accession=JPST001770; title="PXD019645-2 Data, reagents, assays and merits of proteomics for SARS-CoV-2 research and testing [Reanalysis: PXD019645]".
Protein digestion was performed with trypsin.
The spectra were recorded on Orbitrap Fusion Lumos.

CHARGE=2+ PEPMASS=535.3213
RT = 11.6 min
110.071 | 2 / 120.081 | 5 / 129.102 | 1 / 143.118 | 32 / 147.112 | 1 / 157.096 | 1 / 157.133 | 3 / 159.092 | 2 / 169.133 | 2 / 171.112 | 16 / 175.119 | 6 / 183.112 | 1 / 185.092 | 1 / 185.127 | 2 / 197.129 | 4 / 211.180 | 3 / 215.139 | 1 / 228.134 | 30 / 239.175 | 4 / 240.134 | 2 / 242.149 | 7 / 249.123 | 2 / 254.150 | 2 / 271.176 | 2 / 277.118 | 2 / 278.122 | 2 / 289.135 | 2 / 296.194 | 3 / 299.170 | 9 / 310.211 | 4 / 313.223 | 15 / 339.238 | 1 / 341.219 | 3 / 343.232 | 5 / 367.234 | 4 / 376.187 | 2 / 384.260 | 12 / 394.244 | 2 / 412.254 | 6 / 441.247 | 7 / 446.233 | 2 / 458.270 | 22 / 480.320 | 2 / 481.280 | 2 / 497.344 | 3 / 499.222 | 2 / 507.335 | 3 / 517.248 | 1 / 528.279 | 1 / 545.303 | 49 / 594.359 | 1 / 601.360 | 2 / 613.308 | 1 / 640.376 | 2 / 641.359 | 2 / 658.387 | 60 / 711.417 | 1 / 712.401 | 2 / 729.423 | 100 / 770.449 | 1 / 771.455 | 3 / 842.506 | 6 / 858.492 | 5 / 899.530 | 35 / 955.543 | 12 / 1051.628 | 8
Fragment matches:
m/z 143.118: a2+
m/z 157.096: internal SP-CO
m/z 157.133: internal LA-CO
m/z 169.133: internal PV-CO
m/z 171.112: b2+
m/z 175.119: y1+
m/z 185.092: internal SP
m/z 185.127: internal LA
m/z 197.129: internal PV
m/z 228.134: b3+
m/z 242.149: internal GLA
m/z 313.223: a4+
m/z 341.219: b4+
m/z 384.260: a5+
m/z 394.244: b5-H2O+
m/z 412.254: b5+
m/z 441.247: y4-NH3+
m/z 458.270: y4+
m/z 528.279: y5-NH3+
m/z 545.303: y5+
m/z 594.359: b7-H2O+
m/z 640.376: y6-H2O+
m/z 641.359: y6-NH3+
m/z 658.387: y6+
m/z 711.417: y7-H2O+
m/z 712.401: y7-NH3+
m/z 729.423: y7+
m/z 842.506: y8+
m/z 899.530: y9+
Assignment: GLGLALSPVSR
Confidence in the match: confident
Not ruled out: none
Modifications: none | Formula: C47H84N14O14 | Error: -1.0 ppm | Bond coverage: 7 of 10 | Measured neutral mass: 1068.628 Da | Order not fixed by the main ion series: G1-L2, P8-S10